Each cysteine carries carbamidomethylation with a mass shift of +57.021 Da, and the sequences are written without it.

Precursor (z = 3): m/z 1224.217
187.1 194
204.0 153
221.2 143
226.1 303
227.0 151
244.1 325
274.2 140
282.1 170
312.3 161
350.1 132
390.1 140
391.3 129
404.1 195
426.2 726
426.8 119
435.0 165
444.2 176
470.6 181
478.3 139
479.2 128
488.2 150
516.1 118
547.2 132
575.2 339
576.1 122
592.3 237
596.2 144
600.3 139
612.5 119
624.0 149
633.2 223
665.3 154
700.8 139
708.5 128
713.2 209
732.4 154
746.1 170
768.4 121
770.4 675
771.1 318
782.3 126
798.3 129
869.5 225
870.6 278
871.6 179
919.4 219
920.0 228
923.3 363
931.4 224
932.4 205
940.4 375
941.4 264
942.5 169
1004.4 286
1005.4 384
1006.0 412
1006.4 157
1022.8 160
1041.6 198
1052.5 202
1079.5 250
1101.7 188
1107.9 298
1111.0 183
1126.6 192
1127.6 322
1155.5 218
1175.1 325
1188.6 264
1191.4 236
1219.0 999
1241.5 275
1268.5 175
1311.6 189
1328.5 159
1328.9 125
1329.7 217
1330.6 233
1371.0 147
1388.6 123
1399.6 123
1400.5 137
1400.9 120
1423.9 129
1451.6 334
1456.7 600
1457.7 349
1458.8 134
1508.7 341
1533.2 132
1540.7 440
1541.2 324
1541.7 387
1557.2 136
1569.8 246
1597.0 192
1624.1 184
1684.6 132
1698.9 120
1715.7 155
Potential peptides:
- DKYANPEIM(+15.99)IMEN(+0.98)GYGEELGASDSVAVGTADHNR - fairly confident
Formula: C153H236N42O59S2
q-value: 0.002
Assignments: b3^2 (204.0), b2-18 (226.1), b2 (244.1), b3-17 (390.1), y3 (426.2), b4 (478.3), b5-17 (575.2), b5-17+i (576.1), b5 (592.3), b10^2 (596.2), y6 (713.2), y7 (770.4), y8 (869.5), b8 (931.4), y9 (940.4), y9+i (941.4), b19^2 (1107.9), y22^2 (1111.0), y11 (1126.6), b20-18^2 (1127.6), y23^2 (1175.1), b10 (1191.4), y12 (1241.5), y13 (1328.5), y26^2 (1371.0), y14 (1399.6), b12 (1451.6), y15 (1456.7), y15+i (1457.7), y29^2 (1540.7), y16 (1569.8), y30^2 (1597.0), y17 (1698.9)

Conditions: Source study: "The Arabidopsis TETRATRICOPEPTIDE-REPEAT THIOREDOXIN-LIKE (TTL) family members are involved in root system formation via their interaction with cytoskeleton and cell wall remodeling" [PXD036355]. The biological material was derived from Arabidopsis thaliana. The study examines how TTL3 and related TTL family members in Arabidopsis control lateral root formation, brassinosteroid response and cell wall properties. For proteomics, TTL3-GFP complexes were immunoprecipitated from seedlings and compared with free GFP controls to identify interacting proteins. Two-week-old seedlings expressing TTL3-GFP or free GFP; anti-GFP microbead immunoprecipitation, SDC elution, reduction/alkylation, SP3 digestion, C18 stage-tip desalting; 50 cm PepMap C18 nanoLC on Orbitrap Fusion with CID and HCD ion-trap MS/MS. Conditions of this sample: material: seedlings (2-week-old); extract: anti-GFP immunoprecipitate. Peptides were produced with trypsin as the protease. The mass spectrometer was Orbitrap Fusion. Fragments were measured at unit resolution, so match them within 0.5 m/z.